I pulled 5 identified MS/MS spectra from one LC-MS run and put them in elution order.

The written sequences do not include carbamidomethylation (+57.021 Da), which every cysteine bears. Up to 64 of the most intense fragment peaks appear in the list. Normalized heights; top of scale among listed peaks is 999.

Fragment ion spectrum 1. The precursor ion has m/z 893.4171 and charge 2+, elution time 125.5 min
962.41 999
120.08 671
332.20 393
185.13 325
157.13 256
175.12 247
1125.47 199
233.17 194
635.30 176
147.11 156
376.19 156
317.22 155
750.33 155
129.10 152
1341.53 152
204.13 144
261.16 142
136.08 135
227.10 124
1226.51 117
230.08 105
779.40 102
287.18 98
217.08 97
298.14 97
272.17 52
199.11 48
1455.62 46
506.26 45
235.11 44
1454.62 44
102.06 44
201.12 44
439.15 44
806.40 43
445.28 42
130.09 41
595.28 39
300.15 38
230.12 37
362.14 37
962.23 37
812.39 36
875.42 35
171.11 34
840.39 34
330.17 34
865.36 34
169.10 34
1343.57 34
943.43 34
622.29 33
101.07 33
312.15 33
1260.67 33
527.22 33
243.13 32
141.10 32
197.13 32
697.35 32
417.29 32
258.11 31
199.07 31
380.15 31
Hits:
* AIFLDTYPN[+0.9840]DETTER 0.99
Protein: Vesicular integral-membrane protein VIP36 (LMAN2, Q12907); Measured neutral mass: 1784.820 Da; Order not fixed by the main ion series: A1-I2, T12-E14
Fragment matches: 962.41: y8, 120.08: immonium F, 332.20: b3, 185.13: b2, 157.13: a2, 175.12: y1, 1125.47: y9, 233.17: IF-CO internal, 635.30: y5, 376.19: FLD internal, 750.33: y6, 261.16: IF internal, 136.08: immonium Y, 1226.51: y10, 217.08: DT internal, 1455.62: y12 M+1, 506.26: y4, 1454.62: y12, 102.06: immonium E, 806.40: b7-H2O, 445.28: b4, 362.14: DTY-H2O internal, 330.17: LDT internal, 865.36: y7, 312.15: LDT-H2O internal, 417.29: a4, 199.07: DT-H2O internal, 380.15: DTY internal

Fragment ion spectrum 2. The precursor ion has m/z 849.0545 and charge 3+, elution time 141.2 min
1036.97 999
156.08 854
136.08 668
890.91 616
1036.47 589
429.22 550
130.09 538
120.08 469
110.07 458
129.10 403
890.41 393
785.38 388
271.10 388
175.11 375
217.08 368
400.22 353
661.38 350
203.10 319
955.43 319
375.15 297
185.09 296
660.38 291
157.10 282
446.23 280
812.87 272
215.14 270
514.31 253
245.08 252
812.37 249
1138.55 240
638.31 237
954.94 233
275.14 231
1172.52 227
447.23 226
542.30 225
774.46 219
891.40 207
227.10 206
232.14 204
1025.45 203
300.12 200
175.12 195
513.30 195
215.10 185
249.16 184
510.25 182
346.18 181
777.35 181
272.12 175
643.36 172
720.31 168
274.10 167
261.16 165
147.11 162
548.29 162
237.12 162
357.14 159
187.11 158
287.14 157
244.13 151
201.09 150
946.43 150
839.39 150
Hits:
* TTDGVYEGVAIGGDRYPGSTFMDH 0.90
Protein: ATP-citrate synthase (ACLY, P53396); Measured neutral mass: 2544.142 Da; Order not fixed by the main ion series: D3-G4, G8-V9, A10-I11, G12-M22
Fragment matches: 1036.97: y19^2 M+1, 156.08: y1, 136.08: immonium Y, 890.91: y17^2 M+1, 1036.47: y19^2, 120.08: immonium F, 110.07: immonium H, 890.41: y17^2, 271.10: y2, 175.11: a2, 203.10: b2, 955.43: y18^2 M+1, 375.15: b4, 185.09: b2-H2O, 812.87: y15^2 M+1, 812.37: y15^2, 954.94: y18^2, 300.12: b3-H2O, 272.12: DGV internal, 720.31: y13^2, 274.10: TDG internal, 357.14: b4-H2O

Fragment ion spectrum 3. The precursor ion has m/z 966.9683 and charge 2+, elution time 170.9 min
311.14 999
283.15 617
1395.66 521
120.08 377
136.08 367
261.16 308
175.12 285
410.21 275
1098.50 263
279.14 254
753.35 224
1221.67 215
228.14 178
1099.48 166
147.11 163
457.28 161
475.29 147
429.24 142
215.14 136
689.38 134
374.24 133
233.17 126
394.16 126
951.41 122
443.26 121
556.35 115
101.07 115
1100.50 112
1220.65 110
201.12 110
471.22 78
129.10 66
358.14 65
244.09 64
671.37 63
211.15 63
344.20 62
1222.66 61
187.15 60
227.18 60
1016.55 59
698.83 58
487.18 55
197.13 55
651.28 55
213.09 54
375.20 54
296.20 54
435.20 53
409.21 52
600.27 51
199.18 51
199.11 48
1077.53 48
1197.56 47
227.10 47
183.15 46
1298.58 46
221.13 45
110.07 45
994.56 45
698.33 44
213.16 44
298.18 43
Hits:
* YFVQPTVFSNVTDEMR 0.99
Protein: Aldehyde dehydrogenase 1A1 (ALDH1A1, P00352); Measured neutral mass: 1931.922 Da; Order not fixed by the main ion series: Y1-F2, P5-T6, S9-V11, T12-D13, E14-M15
Fragment matches: 311.14: b2, 283.15: a2, 1395.66: y12, 120.08: immonium F, 136.08: immonium Y, 175.12: y1, 410.21: b3, 1098.50: y9, 753.35: y13-H2O^2, 228.14: VQ internal, 951.41: y8, 101.07: immonium Q, 201.12: TV internal, 698.83: y12^2 M+1, 651.28: y5, 375.20: FVQ internal, 435.20: y3, 199.11: PT internal, 1197.56: y10, 698.33: y12^2, 298.18: PTV internal

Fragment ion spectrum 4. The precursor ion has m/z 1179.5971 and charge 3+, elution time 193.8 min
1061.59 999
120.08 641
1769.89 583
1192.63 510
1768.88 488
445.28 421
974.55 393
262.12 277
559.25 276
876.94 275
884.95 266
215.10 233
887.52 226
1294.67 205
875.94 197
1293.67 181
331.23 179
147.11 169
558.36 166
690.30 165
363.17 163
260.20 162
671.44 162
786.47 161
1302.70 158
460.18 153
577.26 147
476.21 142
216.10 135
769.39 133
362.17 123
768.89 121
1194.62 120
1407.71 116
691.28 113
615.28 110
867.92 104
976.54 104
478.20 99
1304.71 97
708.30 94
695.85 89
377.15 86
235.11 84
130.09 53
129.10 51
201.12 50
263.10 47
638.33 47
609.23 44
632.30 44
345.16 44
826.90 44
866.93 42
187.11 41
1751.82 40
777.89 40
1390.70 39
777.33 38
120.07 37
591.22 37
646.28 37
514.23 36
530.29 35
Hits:
* [+43.0058]-QPDNIAHMKAKGAAVRLDFHTMSSTDLLNALK 0.90
Protein: UDP-glucuronosyltransferase 2B28 (UGT2B28, Q9BY64); Measured neutral mass: 3535.769 Da; Order not fixed by the main ion series: Q1-H20
Fragment matches: 1061.59: y10, 120.08: immonium F, 1192.63: y11, 445.28: y4, 974.55: y9, 887.52: y8, 1294.67: y12 M+1, 1293.67: y12, 331.23: y3, 147.11: y1, 558.36: y5, 260.20: y2, 671.44: y6, 786.47: y7, 235.11: DF-CO internal, 130.09: y1-NH3, 129.10: y1-H2O, 263.10: DF internal, 638.33: y12-H2O^2

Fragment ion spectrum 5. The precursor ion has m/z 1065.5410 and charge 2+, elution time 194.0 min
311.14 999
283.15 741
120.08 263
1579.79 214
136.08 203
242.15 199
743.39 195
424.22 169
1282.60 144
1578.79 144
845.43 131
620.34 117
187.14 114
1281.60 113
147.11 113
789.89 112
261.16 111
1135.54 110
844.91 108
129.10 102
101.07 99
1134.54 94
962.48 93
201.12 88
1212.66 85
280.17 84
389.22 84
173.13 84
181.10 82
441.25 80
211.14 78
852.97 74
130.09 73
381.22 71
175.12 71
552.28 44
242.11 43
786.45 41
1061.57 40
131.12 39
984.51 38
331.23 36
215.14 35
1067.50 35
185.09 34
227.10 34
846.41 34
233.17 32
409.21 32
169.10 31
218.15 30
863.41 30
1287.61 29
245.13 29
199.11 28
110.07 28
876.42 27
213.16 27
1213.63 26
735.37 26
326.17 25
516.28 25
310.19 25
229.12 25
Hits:
* YFIQPTVFGDVQDGMTIAK 0.99
Protein: Aldehyde dehydrogenase, mitochondrial (ALDH2, P05091); Measured neutral mass: 2129.067 Da; Order not fixed by the main ion series: Y1-F2, P5-V7, G9-D10, G14-T16
Fragment matches: 311.14: b2, 283.15: a2, 120.08: immonium F, 1579.79: y15 M+1, 136.08: immonium Y, 242.15: IQ internal, 424.22: b3, 1282.60: y12 M+1, 1578.79: y15, 845.43: y8-H2O, 620.34: y6, 187.14: TI-CO internal, 1281.60: y12, 147.11: y1, 789.89: y15^2, 261.16: FI internal, 1135.54: y11 M+1, 844.91: y16-H2O^2, 129.10: y1-H2O, 101.07: immonium Q, 1134.54: y11, 962.48: y9, 201.12: y2-NH3, 389.22: FIQ internal, 181.10: PT-H2O internal, 130.09: y1-NH3, 552.28: b4, 331.23: y3, 215.14: TI internal, 846.41: y8-NH3, 233.17: FI-CO internal, 218.15: y2, 863.41: y8, 199.11: PT internal, 735.37: y7

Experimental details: Organism: Homo sapiens. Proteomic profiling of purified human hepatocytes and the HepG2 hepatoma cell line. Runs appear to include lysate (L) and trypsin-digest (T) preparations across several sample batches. Conditions of this sample: method: Q Exactive, LC-MS/MS. Fragmentation by HCD.